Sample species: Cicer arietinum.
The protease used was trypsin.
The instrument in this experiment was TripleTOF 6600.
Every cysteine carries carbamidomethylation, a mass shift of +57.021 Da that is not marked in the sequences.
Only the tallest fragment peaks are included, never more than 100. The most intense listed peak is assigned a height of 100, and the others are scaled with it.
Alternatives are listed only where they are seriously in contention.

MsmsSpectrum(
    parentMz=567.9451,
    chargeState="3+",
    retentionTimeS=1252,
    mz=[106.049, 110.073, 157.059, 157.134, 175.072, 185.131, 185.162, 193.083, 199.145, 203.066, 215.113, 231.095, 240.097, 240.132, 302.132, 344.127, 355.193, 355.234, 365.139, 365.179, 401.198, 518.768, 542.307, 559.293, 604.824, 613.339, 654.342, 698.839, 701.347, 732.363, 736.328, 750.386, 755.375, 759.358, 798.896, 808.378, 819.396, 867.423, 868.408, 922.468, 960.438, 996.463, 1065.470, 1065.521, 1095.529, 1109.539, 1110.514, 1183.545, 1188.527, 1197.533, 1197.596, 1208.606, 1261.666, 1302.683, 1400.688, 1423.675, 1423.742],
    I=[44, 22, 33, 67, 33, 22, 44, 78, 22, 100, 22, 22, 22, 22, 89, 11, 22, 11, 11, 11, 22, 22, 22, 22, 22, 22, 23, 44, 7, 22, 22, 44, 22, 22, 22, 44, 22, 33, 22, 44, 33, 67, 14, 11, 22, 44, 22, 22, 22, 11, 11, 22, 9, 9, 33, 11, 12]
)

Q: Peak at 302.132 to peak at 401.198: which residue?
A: The difference is 99.066, which corresponds to valine (V), residue mass 99.068.

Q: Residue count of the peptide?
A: 15 residues long.

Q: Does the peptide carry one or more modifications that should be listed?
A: No.

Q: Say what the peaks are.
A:
- y1, 106.049
- imm H, 110.073
- a2, 175.072
- y2, 193.083
- b2, 203.066
- b3, 302.132
- b4, 401.198
- b12(2+), 698.839
- y13(2+), 750.386
- b13(2+), 755.375
- b14(2+), 798.896
- y10, 1188.527
- y12, 1400.688

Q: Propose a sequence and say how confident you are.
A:
  SDVVIETHKEEELSS: 99%

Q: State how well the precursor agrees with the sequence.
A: The m/z should be 567.9441 in theory, so the error is +1.8 ppm.